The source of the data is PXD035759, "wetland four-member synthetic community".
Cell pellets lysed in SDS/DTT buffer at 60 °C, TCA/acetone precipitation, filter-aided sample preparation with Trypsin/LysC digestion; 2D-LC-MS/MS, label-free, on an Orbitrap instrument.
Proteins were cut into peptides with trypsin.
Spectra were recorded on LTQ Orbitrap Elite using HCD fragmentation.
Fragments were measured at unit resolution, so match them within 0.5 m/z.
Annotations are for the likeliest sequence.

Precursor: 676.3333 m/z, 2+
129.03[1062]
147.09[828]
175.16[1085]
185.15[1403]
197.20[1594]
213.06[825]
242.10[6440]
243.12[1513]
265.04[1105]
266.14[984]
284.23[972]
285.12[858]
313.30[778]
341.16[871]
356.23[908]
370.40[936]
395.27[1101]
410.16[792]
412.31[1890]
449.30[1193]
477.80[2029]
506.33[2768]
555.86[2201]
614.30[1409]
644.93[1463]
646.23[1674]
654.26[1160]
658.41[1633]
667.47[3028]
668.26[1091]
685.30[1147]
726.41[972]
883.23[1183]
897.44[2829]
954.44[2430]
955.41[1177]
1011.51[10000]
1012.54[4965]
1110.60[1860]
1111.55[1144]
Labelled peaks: [(147.09, "y_1 +K"), (284.23, "y_2 +H"), (412.31, "y_3 +Q"), (614.30, "y_5 +SD"), (685.30, "y_6 +A"), (897.44, "y_8 +PD"), (449.30, "y_8(2+)"), (954.44, "y_9 +G"), (477.80, "y_9(2+)"), (1011.51, "y_10 +G"), (506.33, "y_10(2+)"), (1110.60, "y_11 +V"), (555.86, "y_11(2+)"), (129.03, "b_2 +GA"), (242.10, "b_3 +L"), (341.16, "b_4 +V"), (395.27, "y_3-NH3"), (313.30, "a_4"), (370.40, "a_5"), (667.47, "precursor-H2O(2+)"), (955.41, "y_9+i"), (1012.54, "y_10+i"), (1111.55, "y_11+i")]
Candidate: GALVGGPDASDQHK (very strong, 99%)
Elemental formula: C56H90N18O21
Mass error: -0.6 ppm
Bond coverage: 10 of 13
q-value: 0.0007
From protein: Glucanase (cel9P, Q0PRM9)
Position in protein: 474-487
Measured neutral mass: 1350.652 Da
Peptide ends: one end was not made by the enzyme